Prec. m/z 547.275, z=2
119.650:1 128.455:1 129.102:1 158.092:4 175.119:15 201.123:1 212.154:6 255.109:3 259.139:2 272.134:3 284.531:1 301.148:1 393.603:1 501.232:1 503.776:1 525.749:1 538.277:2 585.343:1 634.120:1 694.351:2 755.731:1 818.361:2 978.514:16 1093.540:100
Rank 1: DRQSMTVTR (near certain, 99%)
Modified residues: none; Monoisotopic mass: 1092.5346 Da; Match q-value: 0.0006; Protein's organism: Bacillus subtilis; Precursor neutral mass: 1092.535 Da; Order not shown by the fragments: S4-T8
Fragment ions: parent at 1093.540; y8 at 978.514; y1 at 175.119; y1-NH3 at 158.092; b2-NH3 at 255.109; b2 at 272.134; y2-NH3 at 259.139; y6 at 694.351; parent-H2O^2 at 538.277

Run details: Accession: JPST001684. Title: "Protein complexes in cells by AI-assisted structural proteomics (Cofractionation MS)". This sample is of Bacillus subtilis subsp. subtilis str. 168 origin. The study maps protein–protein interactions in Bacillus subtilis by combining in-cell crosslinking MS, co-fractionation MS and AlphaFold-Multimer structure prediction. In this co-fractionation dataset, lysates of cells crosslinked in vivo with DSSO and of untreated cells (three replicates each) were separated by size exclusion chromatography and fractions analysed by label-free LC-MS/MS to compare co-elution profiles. Experimental condition: strain: 168. Protein cleavage by trypsin. The peptides were measured on Q Exactive.